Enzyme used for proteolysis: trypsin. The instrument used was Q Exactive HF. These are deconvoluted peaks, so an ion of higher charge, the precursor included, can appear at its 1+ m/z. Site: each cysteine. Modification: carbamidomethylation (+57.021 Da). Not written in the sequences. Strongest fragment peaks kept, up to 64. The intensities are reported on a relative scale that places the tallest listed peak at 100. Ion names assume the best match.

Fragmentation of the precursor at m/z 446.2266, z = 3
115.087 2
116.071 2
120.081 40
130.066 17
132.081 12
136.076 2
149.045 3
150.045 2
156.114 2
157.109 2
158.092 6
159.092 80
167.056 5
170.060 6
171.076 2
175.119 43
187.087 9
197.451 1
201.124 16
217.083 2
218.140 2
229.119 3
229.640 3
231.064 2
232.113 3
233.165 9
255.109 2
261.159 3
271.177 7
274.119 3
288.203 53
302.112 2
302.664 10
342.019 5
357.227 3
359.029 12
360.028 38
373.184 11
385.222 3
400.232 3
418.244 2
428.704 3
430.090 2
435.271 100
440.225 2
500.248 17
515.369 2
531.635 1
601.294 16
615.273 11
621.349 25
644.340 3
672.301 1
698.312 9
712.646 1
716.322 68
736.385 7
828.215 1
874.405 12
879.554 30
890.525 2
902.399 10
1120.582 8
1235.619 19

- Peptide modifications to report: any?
  Negative.

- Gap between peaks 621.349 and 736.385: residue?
  It works out to 115.036, which fits aspartate (D) (residue mass 115.027).

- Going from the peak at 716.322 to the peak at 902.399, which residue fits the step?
  The observed gap, 186.077, agrees with the residue mass of tryptophan (W), 186.079.

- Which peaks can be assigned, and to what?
  - y1 +R, 175.119
- y2 +L, 288.203
- y3 +F, 435.271
- y3 2+, 218.140
- y4 +W, 621.349
- y5 +D, 736.385
- y8 +RID, 1120.582
- y9 +D, 1235.619
- b2 +TD, 217.083
- b3 +R, 373.184
- b5 +ID, 601.294
- b6 +D, 716.322
- b7 +W, 902.399
- y1-H2O, 157.109
- y1-NH3, 158.092
- y2-NH3, 271.177
- y3-NH3, 418.244
- y4-NH3 2+, 302.664
- b6-H2O, 698.312
- a7, 874.405
- p-H2O 3+, 440.225
- ID-CO internal, 201.124
- ID internal, 229.119
- DD internal, 231.064
- FL-CO internal, 233.165
- FL internal, 261.159
- DW-CO internal, 274.119
- DW internal, 302.112
- DRI internal, 385.222
- DRID internal, 500.248
- Imm-F, 120.081
- Imm-W, 159.092

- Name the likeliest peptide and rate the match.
  TDRIDDWFLR - very high, 99%

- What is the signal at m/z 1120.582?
  That peak, m/z 1120.582, is y8: the last 8 residues (RIDDWFLR), charge 1+.